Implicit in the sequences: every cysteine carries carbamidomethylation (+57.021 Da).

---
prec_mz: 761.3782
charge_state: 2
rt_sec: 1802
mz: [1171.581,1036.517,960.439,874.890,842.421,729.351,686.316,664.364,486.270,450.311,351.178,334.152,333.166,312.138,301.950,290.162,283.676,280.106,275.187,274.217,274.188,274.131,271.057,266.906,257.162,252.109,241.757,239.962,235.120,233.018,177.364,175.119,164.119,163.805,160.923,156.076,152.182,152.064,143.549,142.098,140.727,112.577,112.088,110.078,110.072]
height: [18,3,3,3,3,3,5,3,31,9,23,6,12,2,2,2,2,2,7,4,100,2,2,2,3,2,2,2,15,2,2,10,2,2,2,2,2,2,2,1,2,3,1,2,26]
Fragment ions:
175.12  y1 +R
274.19  y2 +V
486.27  y4 +PD
729.35  y6 +QD
1171.58  y10
351.18  b3 +VNH
257.16  y2-NH3
333.17  b3-H2O
334.15  b3-NH3
235.12  HP internal
252.11  NH internal
686.32  PTMLQD internal
110.07  imm(H)
112.09  imm(R-NH3)
What it could be:
1. VNHPTMLQDPDVR, probability 0.99
PTMs: none
Elemental formula: C64H104N20O21S
From protein: Sorting nexin-1 (SNX1, Q13596)
Protein's organism: Homo sapiens
Measured neutral mass: 1520.742 Da
Order not shown by the fragments: V1-H3, P4-L7, Q8-D9, P10-D11

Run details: Species: Homo sapiens. Which fragmentation method? HCD.